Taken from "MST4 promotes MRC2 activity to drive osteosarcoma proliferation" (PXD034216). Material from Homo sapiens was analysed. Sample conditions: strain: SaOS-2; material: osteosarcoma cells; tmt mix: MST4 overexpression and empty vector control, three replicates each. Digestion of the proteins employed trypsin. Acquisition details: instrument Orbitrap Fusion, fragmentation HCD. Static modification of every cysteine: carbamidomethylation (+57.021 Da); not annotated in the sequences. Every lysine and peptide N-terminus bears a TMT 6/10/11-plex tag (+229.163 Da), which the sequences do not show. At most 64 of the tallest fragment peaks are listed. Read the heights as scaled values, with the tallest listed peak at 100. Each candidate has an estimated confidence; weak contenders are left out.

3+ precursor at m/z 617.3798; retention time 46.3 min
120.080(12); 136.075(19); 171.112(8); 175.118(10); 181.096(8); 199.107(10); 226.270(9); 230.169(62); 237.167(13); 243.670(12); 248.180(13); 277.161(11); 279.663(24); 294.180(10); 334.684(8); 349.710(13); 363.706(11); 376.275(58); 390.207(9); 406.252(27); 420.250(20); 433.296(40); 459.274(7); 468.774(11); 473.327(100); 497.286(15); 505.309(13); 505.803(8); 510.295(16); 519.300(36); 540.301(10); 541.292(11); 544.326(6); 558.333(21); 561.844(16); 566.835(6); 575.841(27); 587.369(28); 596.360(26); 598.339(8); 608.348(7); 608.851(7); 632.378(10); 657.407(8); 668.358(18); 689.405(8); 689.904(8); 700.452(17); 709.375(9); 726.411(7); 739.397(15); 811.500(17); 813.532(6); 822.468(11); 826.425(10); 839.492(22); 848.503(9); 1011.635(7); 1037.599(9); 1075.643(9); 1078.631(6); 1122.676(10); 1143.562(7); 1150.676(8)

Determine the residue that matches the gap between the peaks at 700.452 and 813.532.
The gap comes to 113.080. The residue that fits is leucine or isoleucine (L/I), residue mass 113.084.

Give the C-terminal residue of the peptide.
K (lysine).

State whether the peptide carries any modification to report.
No, nothing to report.

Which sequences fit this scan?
{"GRDPALPTLLNPK": "99%"}

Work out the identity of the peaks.
171.112 is PT-CO internal; 181.096 is PT-H2O internal; 199.107 is PT internal; 230.169 is whole tag; 237.167 is y2^2; 279.663 is b3^2; 363.706 is b5^2; 376.275 is y1; 420.250 is b6^2; 468.774 is b7^2; 473.327 is y2; 510.295 is b8-H2O^2; 519.300 is b8^2; 541.292 is b3-NH3; 566.835 is b9-H2O^2; 575.841 is b9^2; 587.369 is y3; 632.378 is b10^2; 689.405 is b11^2; 689.904 is b11^2 13C; 700.452 is y4; 709.375 is b5-NH3; 726.411 is b5; 811.500 is a6; 813.532 is y5; 822.468 is b6-NH3; 839.492 is b6; 1011.635 is y7; 1037.599 is b8; 1122.676 is a9; 1150.676 is b9

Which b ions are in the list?
b3, b5, b6, b7, b8, b9, b10 and b11.